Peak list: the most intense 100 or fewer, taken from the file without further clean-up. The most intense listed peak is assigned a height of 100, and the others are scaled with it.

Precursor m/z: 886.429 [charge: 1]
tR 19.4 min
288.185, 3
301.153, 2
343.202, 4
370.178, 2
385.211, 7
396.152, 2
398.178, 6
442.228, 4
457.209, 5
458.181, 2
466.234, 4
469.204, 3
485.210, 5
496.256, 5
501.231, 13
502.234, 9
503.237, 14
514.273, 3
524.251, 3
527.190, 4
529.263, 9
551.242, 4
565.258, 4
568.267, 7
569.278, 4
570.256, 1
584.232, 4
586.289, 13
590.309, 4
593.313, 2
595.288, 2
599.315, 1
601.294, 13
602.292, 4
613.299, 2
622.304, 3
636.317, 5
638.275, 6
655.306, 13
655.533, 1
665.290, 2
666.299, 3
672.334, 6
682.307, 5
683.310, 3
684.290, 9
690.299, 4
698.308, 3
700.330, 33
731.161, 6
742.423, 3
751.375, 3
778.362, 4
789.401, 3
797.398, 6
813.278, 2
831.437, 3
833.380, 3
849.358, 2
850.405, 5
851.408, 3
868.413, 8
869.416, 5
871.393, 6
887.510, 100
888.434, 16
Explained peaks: 301.153 -> y3, 343.202 -> internal VVGS, 385.211 -> b4, 442.228 -> b5, 485.210 -> y6-NH3, 529.263 -> b6, 568.267 -> b7-H2O, 569.278 -> b7-H2O isotope, 586.289 -> b7, 601.294 -> y7, 602.292 -> y7 isotope, 672.334 -> a8, 682.307 -> b8-H2O, 683.310 -> b8-H2O isotope, 700.330 -> b8, 797.398 -> b9, 868.413 -> precursor-H2O, 869.416 -> precursor-H2O isotope
Potential peptides:
* GEVVGSGNPA (99%)
Backbone bonds with an ion: 7 of 9; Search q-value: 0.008; Protein's organism: Homo sapiens; Residues whose order the peaks leave open: G1-V3

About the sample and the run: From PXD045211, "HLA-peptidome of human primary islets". Organism of origin: Homo sapiens. The sample: material: pancreatic islets; clinical group: non-diabetic donor; treatment: none (untreated); extract: HLA class I-bound peptides (W6/32 immunoprecipitation). Keep in mind that nobody digested this sample with a protease before measuring it. The instrument was timsTOF SCP.